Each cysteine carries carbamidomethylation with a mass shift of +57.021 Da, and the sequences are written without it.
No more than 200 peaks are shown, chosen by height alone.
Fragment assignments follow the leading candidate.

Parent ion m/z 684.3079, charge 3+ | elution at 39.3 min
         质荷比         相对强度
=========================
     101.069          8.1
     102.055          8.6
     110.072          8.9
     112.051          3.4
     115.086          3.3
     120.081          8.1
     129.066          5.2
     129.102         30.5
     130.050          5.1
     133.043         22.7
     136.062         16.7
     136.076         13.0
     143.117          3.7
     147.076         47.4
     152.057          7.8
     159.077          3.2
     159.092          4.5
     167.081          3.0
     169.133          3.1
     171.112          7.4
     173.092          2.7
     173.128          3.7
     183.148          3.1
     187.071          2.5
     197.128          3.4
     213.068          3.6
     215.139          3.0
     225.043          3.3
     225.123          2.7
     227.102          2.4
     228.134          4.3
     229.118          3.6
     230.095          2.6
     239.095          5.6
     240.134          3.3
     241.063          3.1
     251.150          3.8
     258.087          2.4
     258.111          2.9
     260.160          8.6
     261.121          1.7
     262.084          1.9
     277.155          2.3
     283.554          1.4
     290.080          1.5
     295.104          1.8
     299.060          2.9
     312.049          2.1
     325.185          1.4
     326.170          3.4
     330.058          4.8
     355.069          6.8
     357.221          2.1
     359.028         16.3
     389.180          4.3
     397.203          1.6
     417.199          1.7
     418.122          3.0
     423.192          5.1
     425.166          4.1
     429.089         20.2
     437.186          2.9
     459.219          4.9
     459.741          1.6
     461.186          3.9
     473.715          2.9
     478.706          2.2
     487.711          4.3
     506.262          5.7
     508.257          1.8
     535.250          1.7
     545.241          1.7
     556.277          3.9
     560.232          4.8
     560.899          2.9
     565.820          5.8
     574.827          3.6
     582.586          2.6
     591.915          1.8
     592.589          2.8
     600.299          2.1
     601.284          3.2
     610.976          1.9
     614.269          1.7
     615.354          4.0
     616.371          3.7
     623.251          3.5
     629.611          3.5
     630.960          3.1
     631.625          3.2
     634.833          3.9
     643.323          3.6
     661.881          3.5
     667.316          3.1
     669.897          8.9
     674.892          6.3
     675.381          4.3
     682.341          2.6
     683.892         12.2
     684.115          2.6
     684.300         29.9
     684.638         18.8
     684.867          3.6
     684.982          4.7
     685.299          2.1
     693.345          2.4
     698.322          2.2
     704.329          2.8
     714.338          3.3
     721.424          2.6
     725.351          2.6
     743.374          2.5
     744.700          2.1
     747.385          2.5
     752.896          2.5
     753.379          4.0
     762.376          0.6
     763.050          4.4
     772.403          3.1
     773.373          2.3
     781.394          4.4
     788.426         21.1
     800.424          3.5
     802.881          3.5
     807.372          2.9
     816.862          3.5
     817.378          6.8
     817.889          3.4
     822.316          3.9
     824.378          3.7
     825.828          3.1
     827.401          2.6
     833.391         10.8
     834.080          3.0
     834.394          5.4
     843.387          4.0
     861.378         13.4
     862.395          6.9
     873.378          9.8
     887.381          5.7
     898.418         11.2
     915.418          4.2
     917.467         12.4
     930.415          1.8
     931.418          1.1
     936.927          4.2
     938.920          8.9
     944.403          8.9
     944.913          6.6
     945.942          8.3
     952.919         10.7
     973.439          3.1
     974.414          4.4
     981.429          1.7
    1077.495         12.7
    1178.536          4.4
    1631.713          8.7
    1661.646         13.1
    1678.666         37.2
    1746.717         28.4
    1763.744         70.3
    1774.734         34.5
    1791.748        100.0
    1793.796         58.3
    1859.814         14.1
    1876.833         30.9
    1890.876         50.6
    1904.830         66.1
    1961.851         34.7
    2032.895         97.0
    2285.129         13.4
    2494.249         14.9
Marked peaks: {"147.076": "y2 +GA", "260.160": "y3 +I", "616.371": "y6 +RSI", "788.426": "y8 +GD", "917.467": "y9 +E", "1077.495": "y10 +C", "1178.536": "y11 +T", "1793.796": "y16", "1890.876": "y17 +P", "945.942": "y17²⁺", "630.960": "y17³⁺", "258.087": "b2 +CP", "418.122": "b3 +C", "873.378": "b7", "437.186": "b7²⁺", "974.414": "b8 +T", "487.711": "b8²⁺", "1678.666": "b14", "1791.748": "b15 +I", "1904.830": "b16 +I", "952.919": "b16²⁺", "1961.851": "b17 +G", "981.429": "b17²⁺", "129.066": "y2-H2O", "936.927": "y17-H2O²⁺", "478.706": "b8-H2O²⁺", "1661.646": "b14-NH3", "1774.734": "b15-NH3", "887.381": "b15-H2O²⁺", "944.403": "b16-NH3²⁺", "133.043": "a1", "230.095": "a2", "1763.744": "a15", "1876.833": "a16", "143.117": "GL-CO internal", "159.077": "EG-CO internal", "171.112": "GL internal", "187.071": "EG internal", "197.128": "LT-H2O internal", "215.139": "LT internal", "262.084": "TC internal", "290.080": "CE internal", "357.221": "RSI internal", "102.055": "immonium E"}
ID: CPCERGLTCEGDRSIIGA [99%]
Molecular formula: C80H135N27O30S3 | Calculated monoisotopic mass: 2049.9030 Da | Matched intensity: 49% | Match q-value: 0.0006 | Organism: Mus musculus | Measured neutral mass: 2049.902 Da | Order taken from the database: E4-L7, G11-D12, R13-S14

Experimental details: Species: Mus musculus. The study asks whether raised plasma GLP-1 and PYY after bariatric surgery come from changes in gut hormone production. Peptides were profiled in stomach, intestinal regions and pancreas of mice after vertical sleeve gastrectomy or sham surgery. Sample details: extract: 80% acetonitrile supernatant, HLB solid phase extraction, reduced and alkylated peptides. The peptides went into the measurement without being digested by a protease. Data were collected on Q Exactive.